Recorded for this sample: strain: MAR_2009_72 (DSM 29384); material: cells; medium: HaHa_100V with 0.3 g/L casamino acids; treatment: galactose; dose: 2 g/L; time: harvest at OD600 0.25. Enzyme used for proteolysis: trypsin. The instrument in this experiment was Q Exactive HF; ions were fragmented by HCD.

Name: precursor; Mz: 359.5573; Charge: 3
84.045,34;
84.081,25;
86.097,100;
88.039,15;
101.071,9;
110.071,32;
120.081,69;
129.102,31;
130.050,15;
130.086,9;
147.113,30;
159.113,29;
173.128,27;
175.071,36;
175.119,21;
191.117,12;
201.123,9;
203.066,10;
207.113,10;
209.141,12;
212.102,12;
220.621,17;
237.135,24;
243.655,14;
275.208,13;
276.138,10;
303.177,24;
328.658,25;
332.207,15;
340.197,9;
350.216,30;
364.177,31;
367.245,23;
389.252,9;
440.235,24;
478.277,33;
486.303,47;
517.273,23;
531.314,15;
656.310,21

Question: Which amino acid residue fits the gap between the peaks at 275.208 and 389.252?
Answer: The two peaks differ by 114.044; this matches asparagine (N), residue mass 114.043.

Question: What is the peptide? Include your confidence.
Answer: {"HVIQLPNKK": "99%"}

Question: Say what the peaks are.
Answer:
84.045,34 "Q-NH3 immonium";
84.081,25 "K-NH3 immonium";
86.097,100 "L/I immonium";
88.039,15 "?";
101.071,9 "Q immonium";
110.071,32 "H immonium";
120.081,69 "?";
129.102,31 "y1-H2O";
130.050,15 "?";
130.086,9 "y1-NH3";
147.113,30 "y1";
159.113,29 "?";
173.128,27 "?";
175.071,36 "?";
175.119,21 "?";
191.117,12 "?";
201.123,9 "?";
203.066,10 "?";
207.113,10 "?";
209.141,12 "a2";
212.102,12 "?";
220.621,17 "?";
237.135,24 "b2";
243.655,14 "y4^2+";
275.208,13 "y2";
276.138,10 "?";
303.177,24 "?";
328.658,25 "?";
332.207,15 "b3-H2O";
340.197,9 "int. PNK";
350.216,30 "b3";
364.177,31 "?";
367.245,23 "?";
389.252,9 "y3";
440.235,24 "?";
478.277,33 "b4";
486.303,47 "y4";
517.273,23 "?";
531.314,15 "?";
656.310,21 "?"

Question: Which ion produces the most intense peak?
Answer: Assignment for m/z 86.097: L/I immonium, i.e. the immonium ion of leucine or isoleucine.

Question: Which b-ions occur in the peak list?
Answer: b2, b3 and b4.

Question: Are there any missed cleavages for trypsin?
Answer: Yes; the enzyme missed 1, after K8.

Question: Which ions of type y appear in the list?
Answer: y1, y2, y3 and y4.